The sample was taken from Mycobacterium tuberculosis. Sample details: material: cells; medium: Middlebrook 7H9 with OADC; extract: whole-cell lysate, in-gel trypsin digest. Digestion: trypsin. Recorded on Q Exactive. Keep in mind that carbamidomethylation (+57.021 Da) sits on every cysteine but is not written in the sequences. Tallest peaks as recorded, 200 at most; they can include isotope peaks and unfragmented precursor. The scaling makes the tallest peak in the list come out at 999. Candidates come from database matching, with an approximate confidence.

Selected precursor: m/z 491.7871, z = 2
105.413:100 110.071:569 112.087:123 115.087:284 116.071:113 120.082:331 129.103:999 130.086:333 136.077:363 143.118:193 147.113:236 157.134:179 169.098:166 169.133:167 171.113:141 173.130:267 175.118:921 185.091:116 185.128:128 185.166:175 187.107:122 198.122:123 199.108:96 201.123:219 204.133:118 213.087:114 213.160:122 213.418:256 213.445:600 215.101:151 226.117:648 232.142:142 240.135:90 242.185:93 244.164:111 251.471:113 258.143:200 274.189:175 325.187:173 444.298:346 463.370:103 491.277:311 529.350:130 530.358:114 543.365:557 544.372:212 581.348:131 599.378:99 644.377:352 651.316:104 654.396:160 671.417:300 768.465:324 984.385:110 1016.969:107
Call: VDPQVAVVR (99%)
Mods: none
Elemental formula: C43H75N13O13
Share of listed intensity explained: 27%
Backbone bonds with an ion: 6 of 8
Source protein: Uncharacterized RNA pseudouridine synthase Rv1711 (Rv1711, P9WHQ1)
Protein positions: 54-62
Species: Mycobacterium tuberculosis
Order not fixed by the main ion series: V1-D2, A6-V7
Peak labels: imm(R-NH3) (112.087); y1 (175.118); a2 (187.107); b2 (215.101); y2 (274.189); int PQV (325.187); y4 (444.298); y5 (543.365); y5 iso1 (544.372); y6-NH3 (654.396); y6 (671.417); y7 (768.465)